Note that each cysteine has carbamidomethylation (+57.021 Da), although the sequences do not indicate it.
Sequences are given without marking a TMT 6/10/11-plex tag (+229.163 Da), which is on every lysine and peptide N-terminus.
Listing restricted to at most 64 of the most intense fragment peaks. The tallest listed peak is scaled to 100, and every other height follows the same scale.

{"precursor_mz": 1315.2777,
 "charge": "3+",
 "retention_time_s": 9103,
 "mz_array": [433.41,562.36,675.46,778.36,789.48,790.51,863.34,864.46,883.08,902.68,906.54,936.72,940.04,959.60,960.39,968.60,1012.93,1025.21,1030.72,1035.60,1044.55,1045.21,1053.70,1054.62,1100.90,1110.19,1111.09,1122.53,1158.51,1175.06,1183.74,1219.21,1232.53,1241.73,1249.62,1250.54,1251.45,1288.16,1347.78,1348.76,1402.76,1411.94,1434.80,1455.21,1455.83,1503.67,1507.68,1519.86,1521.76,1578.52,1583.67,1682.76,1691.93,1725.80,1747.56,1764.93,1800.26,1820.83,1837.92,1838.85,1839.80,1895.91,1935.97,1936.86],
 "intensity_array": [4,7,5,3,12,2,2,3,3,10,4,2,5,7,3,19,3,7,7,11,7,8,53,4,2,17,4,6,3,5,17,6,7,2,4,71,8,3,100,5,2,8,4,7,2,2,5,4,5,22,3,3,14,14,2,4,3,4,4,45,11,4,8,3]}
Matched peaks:
433.41 y_2
675.46 y_4
789.48 y_5
902.68 y_6
1030.72 y_7
1434.80 y_10
1764.93 y_13
883.08 y_13++
1935.97 y_15
968.60 y_15++
1053.70 y_17++
1110.19 y_18++
1183.74 y_19++
1219.21 y_20++
1411.94 y_23++
1455.21 y_24++
1519.86 y_25++
778.36 b_5
906.54 b_6
1035.60 b_7
1122.53 b_8
1250.54 b_9
1507.68 b_11
1725.80 b_13
1838.85 b_14
1895.91 b_15
1521.76 b_25++
1402.76 y_23-H2O++
1232.53 b_9-H2O
1820.83 b_14-H2O
1347.78 y_22++ or b_10
1578.52 b_26++ or b_12
1691.93 y_28++ or b_28++
790.51 y_5 13C
1251.45 b_9 13C
1839.80 b_14 13C
1936.86 y_15 13C
Interpretation: DGCSEQESQPCAFIGIGNSDQEM[+15.9949]QQLNLEGK
Est. probability: 99%
Could also be: none in contention
Mods: oxidation on M23
Elemental formula: C156[13C]8H261N43[15N]2O61S3
Calculated mass: 3942.8076 Da
Precursor mass error: +0.9 ppm
Bonds covered: 18 of 30
From protein: Recombining binding protein suppressor of hairless (RBPJ, Q06330)
Taxon: Homo sapiens
Observed mass: 3942.811 Da
Order not shown by the fragments: D1-E5, P10-C11, G17-N18, S19-Q21, E22-Q24, L28-E29, G30-K31

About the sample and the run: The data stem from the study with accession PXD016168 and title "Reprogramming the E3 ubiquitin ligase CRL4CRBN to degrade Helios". Organism of origin: Homo sapiens. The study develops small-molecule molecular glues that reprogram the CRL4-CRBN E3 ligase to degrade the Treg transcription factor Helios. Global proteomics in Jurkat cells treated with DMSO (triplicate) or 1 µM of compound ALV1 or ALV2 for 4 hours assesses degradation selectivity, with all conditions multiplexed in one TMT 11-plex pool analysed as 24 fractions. Conditions of this sample: run type: fraction series; strain: Jurkat; material: cells; health: T-cell acute lymphoblastic leukemia cell line; time: 4 hours; tmt channels: vehicle (DMSO) x3, ALV1 1 µM, ALV2 1 µM; fraction: 13. Protease used: trypsin. Which instrument and fragmentation? Orbitrap Fusion Lumos and CID. Fragments were measured at unit resolution, so match them within 0.5 m/z.